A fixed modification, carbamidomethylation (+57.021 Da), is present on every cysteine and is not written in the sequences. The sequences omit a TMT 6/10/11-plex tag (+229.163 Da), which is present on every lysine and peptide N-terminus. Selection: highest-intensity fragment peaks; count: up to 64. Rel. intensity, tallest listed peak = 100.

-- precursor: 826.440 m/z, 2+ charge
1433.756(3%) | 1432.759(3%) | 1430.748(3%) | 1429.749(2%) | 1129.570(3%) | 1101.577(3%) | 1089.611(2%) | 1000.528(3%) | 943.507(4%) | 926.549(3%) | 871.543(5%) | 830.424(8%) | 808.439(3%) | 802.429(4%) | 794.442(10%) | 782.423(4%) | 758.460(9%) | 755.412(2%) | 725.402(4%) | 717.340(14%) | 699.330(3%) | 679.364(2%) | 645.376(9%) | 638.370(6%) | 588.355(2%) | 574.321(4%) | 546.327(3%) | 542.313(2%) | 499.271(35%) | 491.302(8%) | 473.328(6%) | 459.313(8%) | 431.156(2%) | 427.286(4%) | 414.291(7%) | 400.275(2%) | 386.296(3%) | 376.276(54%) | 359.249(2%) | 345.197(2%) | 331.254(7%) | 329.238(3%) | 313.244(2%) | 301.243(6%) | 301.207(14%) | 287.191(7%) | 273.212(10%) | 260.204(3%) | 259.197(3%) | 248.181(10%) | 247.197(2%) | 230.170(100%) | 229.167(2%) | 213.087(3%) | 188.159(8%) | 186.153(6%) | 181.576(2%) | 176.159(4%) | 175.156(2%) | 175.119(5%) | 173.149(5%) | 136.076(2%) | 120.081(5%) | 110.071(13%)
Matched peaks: y1 = 376.276; b1 = 287.191; b3 = 499.271; b4 = 717.340; b5 = 830.424; b6 = 943.507; b7 = 1000.528; b8 = 1129.570; y1-NH3 = 359.249; y2-CH4SO = 459.313; y3-CH4SO = 588.355; y4-CH4SO = 645.376; y5-CH4SO = 758.460; y6-CH4SO = 871.543; y7-CH4SO = 1089.611; b4-H2O = 699.330; a1 = 259.197; a5 = 802.429; a8 = 1101.577; p-CH4SO++ = 794.442; int(PDW[Dioxidation]) = 431.156; intact tag = 230.170
Candidate sequences:
* GPDW[Dioxidation]ILGEM[Oxidation]K (confidence 0.90)
Elemental formula: C68[13C]8H120N14[15N]2O22S
Calculated monoisotopic mass: 1650.8693 Da
Bond coverage: 8 of 9

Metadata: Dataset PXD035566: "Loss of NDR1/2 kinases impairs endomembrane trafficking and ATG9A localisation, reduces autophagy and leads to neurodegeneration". Sample from Mus musculus. Sample details: strain: C57BL/6J background; material: hippocampus; time: postnatal day 20; extract: total proteome (phospho-enrichment flow-through), high-pH reversed-phase fraction; tmt mix: 5 control and 5 Ndr1/2 double knockout hippocampi; fraction: high-pH fraction 4. Protease: trypsin. Spectra were recorded on Orbitrap Eclipse using HCD fragmentation.